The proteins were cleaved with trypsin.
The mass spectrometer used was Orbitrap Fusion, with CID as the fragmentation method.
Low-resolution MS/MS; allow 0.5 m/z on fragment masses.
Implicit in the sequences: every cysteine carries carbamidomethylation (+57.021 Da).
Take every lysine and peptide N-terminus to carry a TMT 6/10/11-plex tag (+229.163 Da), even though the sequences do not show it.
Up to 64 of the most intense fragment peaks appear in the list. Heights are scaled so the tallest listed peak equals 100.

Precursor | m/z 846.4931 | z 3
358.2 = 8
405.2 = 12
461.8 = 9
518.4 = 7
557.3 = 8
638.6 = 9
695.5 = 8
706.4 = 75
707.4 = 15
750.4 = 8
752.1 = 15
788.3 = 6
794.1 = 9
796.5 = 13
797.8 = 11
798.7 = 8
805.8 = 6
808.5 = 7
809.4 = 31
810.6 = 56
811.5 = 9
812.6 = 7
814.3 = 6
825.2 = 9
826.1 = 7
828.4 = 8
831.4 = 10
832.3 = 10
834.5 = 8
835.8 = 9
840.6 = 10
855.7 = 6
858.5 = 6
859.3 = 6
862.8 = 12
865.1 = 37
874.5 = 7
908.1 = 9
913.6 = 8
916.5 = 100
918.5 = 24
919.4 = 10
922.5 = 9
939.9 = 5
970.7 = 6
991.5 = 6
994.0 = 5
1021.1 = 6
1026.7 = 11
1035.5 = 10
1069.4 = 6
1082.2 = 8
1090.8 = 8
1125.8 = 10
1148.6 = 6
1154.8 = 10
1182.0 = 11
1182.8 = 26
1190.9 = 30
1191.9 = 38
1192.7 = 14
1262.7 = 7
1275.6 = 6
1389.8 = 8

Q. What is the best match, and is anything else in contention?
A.
1) QQAHDLLINKPDGTFLLR (99%)

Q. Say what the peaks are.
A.
ion	m/z
b(1)	358.2
b(5)²⁺	405.2
b(6)²⁺	461.8
b(7)²⁺	518.4
b(3)	557.3
y(9)²⁺	638.6
y(10)²⁺	695.5
y(6)	706.4
y(6) isotope	707.4
y(11)²⁺	752.1
y(12)²⁺	808.5
b(5)	809.4
b(10)²⁺	810.6
parent-H2O³⁺	840.6
b(11)²⁺	859.3
y(13)²⁺	865.1
y(14)-H2O²⁺	913.6
b(12)²⁺	916.5
y(8)	918.5
y(8) isotope	919.4
b(6) or y(14)²⁺	922.5
y(16)²⁺	1026.7
b(7)	1035.5
b(15)²⁺	1069.4
y(17)²⁺	1090.8
b(16)²⁺	1125.8
b(8)	1148.6
b(17)²⁺	1182.0
b(9)	1262.7
y(9)	1275.6
y(10)	1389.8

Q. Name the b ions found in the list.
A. b1, b3, b5, b6, b7, b8, b9, b10, b11, b12, b15, b16 and b17.

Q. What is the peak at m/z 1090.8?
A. You are looking at y(17)²⁺ at m/z 1090.8, which corresponds to the last 17 residues (QAHDLLINKPDGTFLLR), charge 2+.

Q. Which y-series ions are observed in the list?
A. y6, y8, y9, y10, y11, y12, y13, y16 and y17.